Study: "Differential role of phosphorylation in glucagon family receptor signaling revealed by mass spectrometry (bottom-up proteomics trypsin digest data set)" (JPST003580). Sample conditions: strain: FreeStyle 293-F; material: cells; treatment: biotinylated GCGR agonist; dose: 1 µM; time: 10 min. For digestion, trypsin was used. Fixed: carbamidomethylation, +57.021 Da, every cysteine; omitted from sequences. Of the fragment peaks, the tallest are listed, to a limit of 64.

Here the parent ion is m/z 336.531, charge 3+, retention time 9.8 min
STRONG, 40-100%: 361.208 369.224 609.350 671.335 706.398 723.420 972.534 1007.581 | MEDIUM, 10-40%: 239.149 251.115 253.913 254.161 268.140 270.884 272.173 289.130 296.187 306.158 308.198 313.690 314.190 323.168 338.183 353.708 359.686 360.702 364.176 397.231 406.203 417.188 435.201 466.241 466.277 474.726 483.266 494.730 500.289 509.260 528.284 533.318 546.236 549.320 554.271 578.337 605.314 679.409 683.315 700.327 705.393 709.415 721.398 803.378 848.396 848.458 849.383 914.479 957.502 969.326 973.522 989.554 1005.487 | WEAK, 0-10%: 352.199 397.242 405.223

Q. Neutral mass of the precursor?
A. 1006.571 Da, which is the difference m/z − 1.00728 multiplied by 3.

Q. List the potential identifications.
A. QRPTRPPR
Confidence: confident
Competing matches: nothing close

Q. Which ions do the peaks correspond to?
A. y2 +PR at 272.173 | y3 +P at 369.224 | y5^2 +TR at 313.690 | y6 +P at 723.420 | b4 at 483.266 | y2-18 at 254.161 | y3-17 at 352.199 | y5-17 at 609.350 | y6-17 at 706.398 | y6-17^2 at 353.708 | b2-17 at 268.140 | b4-17 at 466.241 | precursor at 1007.581

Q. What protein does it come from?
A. Protein PRRC2C (PRRC2C, Q9Y520), residues 1423 to 1430.

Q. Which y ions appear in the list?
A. y2, y3, y5 and y6.